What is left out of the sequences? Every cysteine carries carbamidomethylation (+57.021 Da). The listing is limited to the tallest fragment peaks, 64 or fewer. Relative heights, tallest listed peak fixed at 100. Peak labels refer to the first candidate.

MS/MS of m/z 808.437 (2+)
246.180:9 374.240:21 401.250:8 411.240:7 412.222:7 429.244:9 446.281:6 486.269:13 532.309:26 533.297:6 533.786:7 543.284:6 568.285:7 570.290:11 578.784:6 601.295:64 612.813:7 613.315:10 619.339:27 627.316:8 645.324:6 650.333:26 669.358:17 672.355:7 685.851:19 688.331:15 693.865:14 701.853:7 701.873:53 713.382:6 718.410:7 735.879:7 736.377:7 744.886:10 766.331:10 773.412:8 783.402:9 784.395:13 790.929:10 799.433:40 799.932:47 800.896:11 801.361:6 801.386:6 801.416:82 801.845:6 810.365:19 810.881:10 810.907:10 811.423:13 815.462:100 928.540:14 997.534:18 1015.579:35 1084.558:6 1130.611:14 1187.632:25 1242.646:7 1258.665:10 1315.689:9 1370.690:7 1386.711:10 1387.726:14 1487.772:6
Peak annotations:
mz,ion
246.180,y2 +VK
374.240,y4 +GA
532.309,y6 +SA
619.339,y7 +S
718.410,y8 +V
815.462,y9 +P
928.540,y10 +L
1015.579,y11 +S
1130.611,y12 +D
1187.632,y13 +G
1258.665,y14 +A
1315.689,y15 +G
1386.711,y16 +A
693.865,y16++
1487.772,y17 +T
429.244,b5
486.269,b6 +G
601.295,b7 +D
688.331,b8 +S
801.416,b9 +L
997.534,b11 +PV
1084.558,b12 +S
1242.646,b14 +SA
650.333,b15++ +G
1370.690,b16 +A
685.851,b16++
735.879,y17-NH3++
411.240,b5-H2O
412.222,b5-NH3
783.402,b9-H2O
784.395,b9-NH3
533.786,b12-H2O++
612.813,b14-H2O++
613.315,b14-NH3++
401.250,a5
773.412,a9
799.433,p-H2O++
799.932,p-NH3++
736.377,y17-NH3++ isotope
Ranked matches:
  KTAGAGDSLPVSSAGAVK - very strong
PTMs: none | Elemental formula: C68H118N20O25 | Monoisotopic mass: 1614.8577 Da | Intensity explained: 74% | Cleavages seen: 15 of 17 | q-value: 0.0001 | Protein match: Histone H2A (H2Abd, B2ZF75) | Residues whose order the peaks leave open: S13-A14, V17-K18

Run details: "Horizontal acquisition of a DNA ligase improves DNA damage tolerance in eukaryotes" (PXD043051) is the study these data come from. The sample analysed here came from Adineta vaga. Sample details: material: whole animal soluble protein extract. Cleavage enzyme: trypsin. Acquired on timsTOF Pro.